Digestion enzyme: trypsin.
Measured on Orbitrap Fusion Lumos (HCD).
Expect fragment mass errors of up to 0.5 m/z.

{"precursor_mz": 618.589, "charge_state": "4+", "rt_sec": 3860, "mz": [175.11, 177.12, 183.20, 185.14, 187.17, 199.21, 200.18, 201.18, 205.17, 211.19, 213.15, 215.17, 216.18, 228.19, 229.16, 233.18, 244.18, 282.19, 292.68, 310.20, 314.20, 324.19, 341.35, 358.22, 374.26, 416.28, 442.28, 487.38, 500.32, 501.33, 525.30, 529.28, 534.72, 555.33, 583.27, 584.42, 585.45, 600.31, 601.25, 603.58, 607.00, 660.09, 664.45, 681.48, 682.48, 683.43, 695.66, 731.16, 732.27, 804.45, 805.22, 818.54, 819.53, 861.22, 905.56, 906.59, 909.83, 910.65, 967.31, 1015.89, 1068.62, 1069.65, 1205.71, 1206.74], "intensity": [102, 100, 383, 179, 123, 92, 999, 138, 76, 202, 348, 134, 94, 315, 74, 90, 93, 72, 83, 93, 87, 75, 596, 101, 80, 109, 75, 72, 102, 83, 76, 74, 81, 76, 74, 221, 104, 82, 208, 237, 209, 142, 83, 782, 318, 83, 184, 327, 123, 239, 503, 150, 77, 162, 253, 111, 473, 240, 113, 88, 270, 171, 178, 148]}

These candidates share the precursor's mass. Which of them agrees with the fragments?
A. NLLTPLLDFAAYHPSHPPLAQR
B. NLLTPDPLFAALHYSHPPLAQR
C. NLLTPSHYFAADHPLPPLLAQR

The answer is B. Match counts for b and y ions: 18 for A, 26 for B and 12 for C.

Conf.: 0.99
Marked peaks: 175.11 y1, 200.18 a2, 211.19 b2-NH3, 228.19 b2, 244.18 y4²⁺, 324.19 b3-NH3, 341.35 b3, 374.26 y3, 442.28 b4, 487.38 y4, 584.42 y5, 585.45 y5 isotope, 603.58 y10²⁺, 607.00 y16³⁺, 660.09 y11²⁺, 664.45 y6-NH3, 681.48 y6, 682.48 y6 isotope, 695.66 y12²⁺, 731.16 y13²⁺, 804.45 y14²⁺, 818.54 y7, 819.53 y7 isotope, 861.22 y15²⁺, 905.56 y8, 906.59 y8 isotope, 909.83 y16²⁺, 967.31 y17²⁺, 1015.89 y18²⁺, 1068.62 y9, 1069.65 y9 isotope, 1205.71 y10, 1206.74 y10 isotope